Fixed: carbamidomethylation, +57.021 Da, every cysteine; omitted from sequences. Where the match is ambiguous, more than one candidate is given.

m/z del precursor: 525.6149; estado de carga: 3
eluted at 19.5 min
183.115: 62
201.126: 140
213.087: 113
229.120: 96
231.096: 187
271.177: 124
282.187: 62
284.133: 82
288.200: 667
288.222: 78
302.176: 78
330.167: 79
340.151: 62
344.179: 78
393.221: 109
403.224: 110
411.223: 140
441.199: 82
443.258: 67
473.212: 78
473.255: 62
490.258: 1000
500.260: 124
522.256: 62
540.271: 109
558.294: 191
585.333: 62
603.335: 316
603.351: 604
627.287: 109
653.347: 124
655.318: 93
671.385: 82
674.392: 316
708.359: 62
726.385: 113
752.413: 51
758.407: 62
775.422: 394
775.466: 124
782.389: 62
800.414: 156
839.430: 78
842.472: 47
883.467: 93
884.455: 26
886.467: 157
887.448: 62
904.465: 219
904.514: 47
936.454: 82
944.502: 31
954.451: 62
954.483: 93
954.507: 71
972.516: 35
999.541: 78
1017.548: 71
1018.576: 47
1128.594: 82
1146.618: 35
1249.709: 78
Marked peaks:
490.258: y4
288.200: y2
603.351: y5
775.422: y7
674.392: y6
904.465: y8
231.096: int. TE
886.467: y8-18
800.414: b7
201.126: a2
411.223: b4-18
271.177: y2-17
653.347: b6-18
213.087: int. TE-18
403.224: y3
540.271: b5-18
229.120: b2
954.483: b9-18
1128.594: y10-18
999.541: y9-18
302.176: y5^2
344.179: int. TEI
1017.548: y9
887.448: y8-17
585.333: y5-18
758.407: y7-17
782.389: b7-18
1146.618: y10
Matches:
  EVVTEIETAISDLR: confident
Modified residues: none
Calculated monoisotopic mass: 1573.8199 Da
Bonds covered: 10 of 13
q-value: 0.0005
Order taken from the database: E1-V2, V3-T4, L13-R14

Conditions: Proteolytic enzyme: trypsin. MS used: TripleTOF 5600.